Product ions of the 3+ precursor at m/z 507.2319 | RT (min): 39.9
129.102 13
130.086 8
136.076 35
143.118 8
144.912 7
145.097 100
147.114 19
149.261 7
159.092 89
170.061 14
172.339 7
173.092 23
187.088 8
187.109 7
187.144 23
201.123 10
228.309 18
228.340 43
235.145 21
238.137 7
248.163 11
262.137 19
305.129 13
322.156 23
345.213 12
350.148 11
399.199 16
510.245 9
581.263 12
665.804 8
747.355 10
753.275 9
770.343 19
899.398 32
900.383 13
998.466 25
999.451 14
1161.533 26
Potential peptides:
* TAWYVENEQHDK - 99%
PTMs: none
Calculated monoisotopic mass: 1518.6739 Da
Explained intensity: 58%
Bonds covered: 8 of 11
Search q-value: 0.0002
Protein: Uncharacterized protein (NCTC10529_01597, A0AAX2J5V4)
Ions assigned: 147.114 (y1) | 262.137 (y2) | 399.199 (y3) | 770.343 (y6) | 899.398 (y7) | 998.466 (y8) | 1161.533 (y9) | 581.263 (y9^2) | 173.092 (b2) | 129.102 (y1-H2O) | 130.086 (y1-NH3) | 145.097 (a2) | 136.076 (immonium Y) | 159.092 (immonium W)

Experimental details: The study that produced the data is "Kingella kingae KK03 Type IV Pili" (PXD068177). The analysed material came from Kingella kingae PYKK081. Conditions of this sample: strain: KK03; genotype: wild type; material: purified type IV pili; medium: chocolate agar. Proteins were cut into peptides with trypsin. The instrument in this experiment was Orbitrap Exploris 480.